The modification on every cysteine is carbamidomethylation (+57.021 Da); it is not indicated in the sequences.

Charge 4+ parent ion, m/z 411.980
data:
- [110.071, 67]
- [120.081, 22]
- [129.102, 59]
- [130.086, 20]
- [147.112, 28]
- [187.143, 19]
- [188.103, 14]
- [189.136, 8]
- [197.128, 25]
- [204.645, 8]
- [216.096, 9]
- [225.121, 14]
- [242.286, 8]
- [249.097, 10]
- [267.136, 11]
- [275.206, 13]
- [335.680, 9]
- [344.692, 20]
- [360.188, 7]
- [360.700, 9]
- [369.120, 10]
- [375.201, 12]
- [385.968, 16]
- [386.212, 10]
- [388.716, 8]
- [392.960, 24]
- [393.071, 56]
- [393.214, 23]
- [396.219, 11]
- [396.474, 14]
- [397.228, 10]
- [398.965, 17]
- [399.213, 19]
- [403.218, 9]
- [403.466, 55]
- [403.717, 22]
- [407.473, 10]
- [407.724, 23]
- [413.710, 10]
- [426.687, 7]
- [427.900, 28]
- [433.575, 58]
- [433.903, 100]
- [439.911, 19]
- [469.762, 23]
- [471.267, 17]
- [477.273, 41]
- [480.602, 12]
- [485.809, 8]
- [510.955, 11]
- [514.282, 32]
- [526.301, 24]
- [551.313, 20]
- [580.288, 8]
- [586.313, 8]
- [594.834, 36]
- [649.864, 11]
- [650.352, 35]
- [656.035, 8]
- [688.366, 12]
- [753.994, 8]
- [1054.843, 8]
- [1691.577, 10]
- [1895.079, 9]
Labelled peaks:
| m/z | ion |
|---|---|
| 147.112 | y1 +K |
| 275.206 | y2 +K |
| 551.313 | y4 +FE |
| 688.366 | y5 +H |
| 344.692 | y5^2 |
| 469.762 | y7^2 +IH |
| 526.301 | y8^2 +L |
| 594.834 | y9^2 +H |
| 477.273 | y11^3 +IQ |
| 510.955 | y12^3 +T |
| 216.096 | b2 +NT |
| 129.102 | y1-H2O |
| 130.086 | y1-NH3 |
| 335.680 | y5-H2O^2 |
| 586.313 | y9-NH3^2 |
| 649.864 | y10-H2O^2 |
| 650.352 | y10-NH3^2 |
| 188.103 | a2 |
| 407.473 | precursor-H2O^4 |
| 407.724 | precursor-NH3^4 |
| 110.071 | immonium H |
| 120.081 | immonium F |
Peptide candidates:
1. NTIQHLIHHFEKK (very high, 99%)
Modifications: none; Elemental formula: C75H117N23O19; Explained intensity: 40%; Observed mass: 1643.891 Da

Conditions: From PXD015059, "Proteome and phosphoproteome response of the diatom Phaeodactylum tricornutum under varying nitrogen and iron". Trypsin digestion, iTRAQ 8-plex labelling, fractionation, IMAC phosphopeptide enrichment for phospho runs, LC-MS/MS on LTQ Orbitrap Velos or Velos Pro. Recorded for this sample: organism: Phaeodactylum tricornutum; material: cells. Proteins were digested with trypsin. Instrument | LTQ Orbitrap Velos.